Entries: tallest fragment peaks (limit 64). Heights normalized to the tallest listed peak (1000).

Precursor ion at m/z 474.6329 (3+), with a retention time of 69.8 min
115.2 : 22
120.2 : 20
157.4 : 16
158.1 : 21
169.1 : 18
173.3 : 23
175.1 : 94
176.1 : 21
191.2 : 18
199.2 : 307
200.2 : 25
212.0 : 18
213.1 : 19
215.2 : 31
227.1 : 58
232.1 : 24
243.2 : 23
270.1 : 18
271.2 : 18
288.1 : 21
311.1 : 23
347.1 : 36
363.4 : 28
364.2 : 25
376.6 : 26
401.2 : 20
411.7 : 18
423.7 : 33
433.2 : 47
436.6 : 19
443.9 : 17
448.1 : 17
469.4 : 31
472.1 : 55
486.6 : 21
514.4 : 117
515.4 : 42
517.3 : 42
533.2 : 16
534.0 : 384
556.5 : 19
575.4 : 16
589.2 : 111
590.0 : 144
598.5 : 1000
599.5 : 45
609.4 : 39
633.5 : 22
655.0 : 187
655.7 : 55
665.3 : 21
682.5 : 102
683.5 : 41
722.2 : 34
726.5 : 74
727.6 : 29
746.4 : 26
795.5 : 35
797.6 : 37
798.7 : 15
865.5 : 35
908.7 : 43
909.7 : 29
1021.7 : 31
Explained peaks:
175.1	y1
288.1	y2
401.2	y3
514.4	y4
726.5	y6
797.6	y7
534.0	y9++
598.5	y10++
655.0	y11++
227.1	b2
469.4	b4
908.7	b8
1021.7	b9
589.2	y10-H2O++
199.2	a2
515.4	y4 isotope
727.6	y6 isotope
798.7	y7 isotope
909.7	b8 isotope
Peptide: LIELRAPDIIIR (very high)
PTMs: none | Formula: C65H116N18O17 | Calculated monoisotopic mass: 1420.8766 Da | Explained intensity: 65% | Bonds covered: 10 of 11 | Source protein: DNA-directed RNA polymerase subunit beta' (rpoC, A9W8N9) | Organism: Methylorubrum extorquens | Observed mass: 1420.877 Da

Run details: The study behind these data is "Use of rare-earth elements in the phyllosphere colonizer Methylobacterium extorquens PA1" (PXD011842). The sample material stems from Methylorubrum extorquens PA1. Conditions of this sample: strain: PA1; material: bacterial cells. Enzymatic digestion was performed using trypsin. Acquired on Orbitrap Fusion with HCD. Fragment m/z values are accurate only to about 0.5.